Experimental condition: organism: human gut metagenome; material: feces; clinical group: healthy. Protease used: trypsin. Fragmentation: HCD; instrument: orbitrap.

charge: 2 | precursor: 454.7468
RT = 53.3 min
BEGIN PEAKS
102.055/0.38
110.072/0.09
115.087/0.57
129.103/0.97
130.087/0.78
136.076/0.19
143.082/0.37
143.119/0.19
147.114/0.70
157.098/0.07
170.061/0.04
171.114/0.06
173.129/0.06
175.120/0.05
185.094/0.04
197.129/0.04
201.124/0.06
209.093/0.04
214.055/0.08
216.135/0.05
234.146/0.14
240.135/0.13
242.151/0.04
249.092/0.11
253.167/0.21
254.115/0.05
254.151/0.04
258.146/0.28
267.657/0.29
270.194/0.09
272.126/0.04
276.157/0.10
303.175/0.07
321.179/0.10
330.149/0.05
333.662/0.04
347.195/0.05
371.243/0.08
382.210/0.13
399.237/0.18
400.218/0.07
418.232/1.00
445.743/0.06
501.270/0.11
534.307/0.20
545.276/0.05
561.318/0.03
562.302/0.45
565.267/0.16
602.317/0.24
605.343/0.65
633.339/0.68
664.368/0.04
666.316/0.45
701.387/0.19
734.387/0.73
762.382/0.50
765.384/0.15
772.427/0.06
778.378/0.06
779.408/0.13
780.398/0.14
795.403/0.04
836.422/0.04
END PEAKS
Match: IREYAEK [0.99]
PTMs: none | Formula: C40H65N11O13 | Calculated monoisotopic mass: 907.4763 Da | Error: +3.0 ppm | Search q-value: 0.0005
Peaks accounted for: {"102.055": "imm E", "129.103": "y1-H2O", "130.087": "y1-NH3", "136.076": "imm Y", "147.114": "y1", "253.167": "b2-NH3", "258.146": "y2-H2O", "270.194": "b2", "276.157": "y2", "347.195": "y3", "371.243": "a3", "382.210": "b3-NH3", "399.237": "b3", "445.743": "prec-H2O^2+", "534.307": "a4", "545.276": "b4-NH3", "562.302": "b4", "605.343": "a5", "633.339": "b5", "734.387": "a6", "762.382": "b6", "778.378": "y6-NH3", "795.403": "y6"}
Probable second peptide in the scan: AAVTM[Oxidation]PSSK, charge 2, m/z 454.23; its peaks: b2 143.082, y2 234.146, b3 242.151, y3 321.179, y4 418.232, y5 565.267, y6 666.316, y7 765.384, y8 836.422